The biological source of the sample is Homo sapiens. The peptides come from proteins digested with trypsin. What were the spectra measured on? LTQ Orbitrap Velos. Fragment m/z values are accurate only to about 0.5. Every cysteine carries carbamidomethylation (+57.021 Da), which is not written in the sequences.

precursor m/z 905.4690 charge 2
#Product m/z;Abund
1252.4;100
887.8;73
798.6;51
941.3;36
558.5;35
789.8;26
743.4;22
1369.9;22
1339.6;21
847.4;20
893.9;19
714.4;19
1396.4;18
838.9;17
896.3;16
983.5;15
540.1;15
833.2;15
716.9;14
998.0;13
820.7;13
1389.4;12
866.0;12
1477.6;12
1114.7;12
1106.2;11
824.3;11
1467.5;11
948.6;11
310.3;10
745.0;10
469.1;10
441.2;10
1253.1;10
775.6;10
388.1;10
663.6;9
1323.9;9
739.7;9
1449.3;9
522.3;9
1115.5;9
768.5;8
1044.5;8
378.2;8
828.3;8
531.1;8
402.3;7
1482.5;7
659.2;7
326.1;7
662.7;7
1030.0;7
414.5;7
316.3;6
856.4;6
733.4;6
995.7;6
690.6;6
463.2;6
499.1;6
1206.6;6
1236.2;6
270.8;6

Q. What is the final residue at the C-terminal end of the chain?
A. K = lysine.

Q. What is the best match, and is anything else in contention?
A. VDKAGSPTLLNCLMYK - confident, 99%

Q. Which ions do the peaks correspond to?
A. y2 = 310.3, y3 = 441.2, y5 = 714.4, y6 = 828.3, y7 = 941.3, y10 = 1252.4, y11 = 1339.6, y13 = 1467.5, y14 2+ = 798.6, b6 = 558.5, b3-NH3 = 326.1, b6-H2O = 540.1, b14-H2O = 1482.5, prec-H2O 2+ = 896.3